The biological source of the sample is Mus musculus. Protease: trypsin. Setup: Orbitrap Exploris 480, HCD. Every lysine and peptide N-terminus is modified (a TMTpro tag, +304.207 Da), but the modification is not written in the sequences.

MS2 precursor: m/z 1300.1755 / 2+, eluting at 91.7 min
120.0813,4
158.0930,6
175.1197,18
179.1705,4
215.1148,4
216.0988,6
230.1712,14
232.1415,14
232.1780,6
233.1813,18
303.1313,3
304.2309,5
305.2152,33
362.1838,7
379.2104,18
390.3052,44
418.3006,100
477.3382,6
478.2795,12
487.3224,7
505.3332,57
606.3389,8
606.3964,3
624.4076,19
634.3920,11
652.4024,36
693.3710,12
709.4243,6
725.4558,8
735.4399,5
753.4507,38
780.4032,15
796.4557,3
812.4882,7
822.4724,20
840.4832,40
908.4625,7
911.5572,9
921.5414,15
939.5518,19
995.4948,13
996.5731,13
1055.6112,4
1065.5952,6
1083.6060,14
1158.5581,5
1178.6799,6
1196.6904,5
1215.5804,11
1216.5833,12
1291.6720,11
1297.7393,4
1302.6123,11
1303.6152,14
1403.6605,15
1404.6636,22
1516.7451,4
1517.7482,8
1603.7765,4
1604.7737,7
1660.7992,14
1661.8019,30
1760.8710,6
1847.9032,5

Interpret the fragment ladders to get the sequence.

Neutral precursor mass: 2598.336 Da, from m/z 1300.1755 at charge 2+.

Starting from water plus a proton (19.018), the y series reads from the C-terminus:
y1 175.1197: +156.1019 = R
y2 232.1415: +57.0218 = G
y3 379.2104: +147.0689 = F
y4 478.2795: +99.0691 = V
y5 606.3389: +128.0594 = Q
y6 693.3710: +87.0321 = S
y7 780.4032: +87.0322 = S
y8 908.4625: +128.0593 = Q
y9 995.4948: +87.0323 = S
y10 1158.5581: +163.0633 = Y
y11 1215.5804: +57.0223 = G
y12 1302.6123: +87.0319 = S
y13 1403.6605: +101.0482 = T
y14 1516.7451: +113.0846 = L/I
y15 1603.7765: +87.0314 = S
y16 1660.7992: +57.0227 = G
Intact peptide (MH+) less the final y ion: 938.54 = an unread stretch

b series, reading in from the N-terminus, initial value a proton (1.007):
b1 418.3006: +417.2933 = L/I with the terminal +304.21
b2 505.3332: +87.0326 = S
b3 652.4024: +147.0692 = F
b4 753.4507: +101.0483 = T
b5 840.4832: +87.0325 = S
b6 939.5518: +99.0686 = V
b7 996.5731: +57.0213 = G
b8 1083.6060: +87.0329 = S
b9 1196.6904: +113.0844 = L/I
b10 1297.7393: +101.0489 = T

With a calculated mass of 2598.325 Da, LSFTSVGSITSGYSQSSQVFGR is the matched peptide. Caveat: nothing in these steps tells L from I.

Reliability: very strong
Explained peaks:
120.0813: immonium F
158.0930: y1-NH3
175.1197: y1
215.1148: y2-NH3
216.0988: internal SQ
232.1415: y2
303.1313: internal SQS
305.2152: whole tag
362.1838: y3-NH3
379.2104: y3
390.3052: a1
418.3006: b1
477.3382: a2
478.2795: y4
487.3224: b2-H2O
505.3332: b2
606.3389: y5
624.4076: a3
634.3920: b3-H2O
652.4024: b3
693.3710: y6
725.4558: a4
735.4399: b4-H2O
753.4507: b4
780.4032: y7
812.4882: a5
822.4724: b5-H2O
840.4832: b5
908.4625: y8
911.5572: a6
921.5414: b6-H2O
939.5518: b6
995.4948: y9
996.5731: b7
1055.6112: a8
1065.5952: b8-H2O
1083.6060: b8
1158.5581: y10
1178.6799: b9-H2O
1196.6904: b9
1215.5804: y11
1216.5833: y11 M+1
1291.6720: precursor-NH3++
1297.7393: b10
1302.6123: y12
1303.6152: y12 M+1
1403.6605: y13
1404.6636: y13 M+1
1516.7451: y14
1517.7482: y14 M+1
1603.7765: y15
1604.7737: y15 M+1
1660.7992: y16